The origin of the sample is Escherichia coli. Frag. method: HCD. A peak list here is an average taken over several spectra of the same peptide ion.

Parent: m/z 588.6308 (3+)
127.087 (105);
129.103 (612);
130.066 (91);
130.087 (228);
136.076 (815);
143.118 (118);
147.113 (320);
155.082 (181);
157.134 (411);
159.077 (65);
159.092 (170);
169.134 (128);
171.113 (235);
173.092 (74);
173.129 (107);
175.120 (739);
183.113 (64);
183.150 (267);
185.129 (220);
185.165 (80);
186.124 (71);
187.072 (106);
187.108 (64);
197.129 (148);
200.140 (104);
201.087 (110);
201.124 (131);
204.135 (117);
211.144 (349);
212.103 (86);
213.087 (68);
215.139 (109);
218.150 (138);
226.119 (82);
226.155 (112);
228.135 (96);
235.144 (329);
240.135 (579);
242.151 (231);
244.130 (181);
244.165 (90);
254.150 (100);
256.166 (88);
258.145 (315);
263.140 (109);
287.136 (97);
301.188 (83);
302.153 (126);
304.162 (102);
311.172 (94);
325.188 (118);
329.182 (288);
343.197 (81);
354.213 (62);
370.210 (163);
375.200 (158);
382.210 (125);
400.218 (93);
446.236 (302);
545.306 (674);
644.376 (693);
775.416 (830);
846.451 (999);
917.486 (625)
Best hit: GASDMKGSLAAMVVAAER
Conf.: low, 60%
Also possible: GAADM(+15.99)KGSLAAMVVAAER - low, 40%
Labelled peaks (top candidate): y1 = 175.120; y2 = 304.162; y3 = 375.200; y4 = 446.236; y5 = 545.306; y6 = 644.376; y7 = 775.416; y8 = 846.451; y9 = 917.486; y2-17 = 287.136; internal-GSL-18 = 240.135; internal-VAA = 242.151; internal-LAA = 256.166; internal-GSL = 258.145; internal-AMV = 302.153; internal-GSLA = 329.182; internal-SLAA = 343.197